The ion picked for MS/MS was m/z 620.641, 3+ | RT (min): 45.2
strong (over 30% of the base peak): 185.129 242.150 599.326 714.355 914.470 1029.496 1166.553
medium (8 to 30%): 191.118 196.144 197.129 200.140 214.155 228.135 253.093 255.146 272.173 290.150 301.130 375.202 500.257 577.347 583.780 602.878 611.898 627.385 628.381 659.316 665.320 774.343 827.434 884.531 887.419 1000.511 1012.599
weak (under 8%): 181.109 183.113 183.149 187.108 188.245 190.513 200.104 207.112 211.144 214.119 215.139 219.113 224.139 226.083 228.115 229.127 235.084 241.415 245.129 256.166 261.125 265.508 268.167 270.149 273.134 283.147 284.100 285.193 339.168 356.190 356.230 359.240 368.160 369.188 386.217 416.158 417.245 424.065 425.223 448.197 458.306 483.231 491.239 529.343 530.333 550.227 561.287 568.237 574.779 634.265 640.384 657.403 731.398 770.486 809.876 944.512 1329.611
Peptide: GALAAFYHDSLDVNNPR
Reliability: 99%
Modifications: none
Chemical formula: C82H122N24O26
Monoisotopic mass: 1858.8962 Da
Intensity explained: 58%
Cleavages seen: 11 of 16
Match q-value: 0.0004
Cleavage: one end was not made by the enzyme
Order not fixed by the main ion series: G1-L3, A4-F6, P16-R17
Peak labels: int(AL) = 185.129, int(AF-CO) = 191.118, int(VN) = 214.119, a3+ = 214.155, int(AF) = 219.113, b3-H2O+ = 224.139, b3+ = 242.150, int(HD) = 253.093, y2-NH3+ = 255.146, int(ALA) = 256.166, y2+ = 272.173, int(YH-CO) = 273.134, int(AAF) = 290.150, int(YH) = 301.130, y3-NH3+ = 369.188, y3+ = 386.217, int(YHD) = 416.158, int(FYH) = 448.197, y4-NH3+ = 483.231, y4+ = 500.257, y10-H2O++ = 574.779, y10++ = 583.780, y5+ = 599.326, y11++ = 665.320, y6+ = 714.355, y14++ = 809.876, y7+ = 827.434, y8+ = 914.470, y9+ = 1029.496, y10+ = 1166.553, y11+ = 1329.611

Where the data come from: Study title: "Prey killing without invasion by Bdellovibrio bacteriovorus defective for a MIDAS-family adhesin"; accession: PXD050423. Peptides were generated by digestion with trypsin. The mass spectrometer used was Q Exactive, with HCD as the fragmentation method.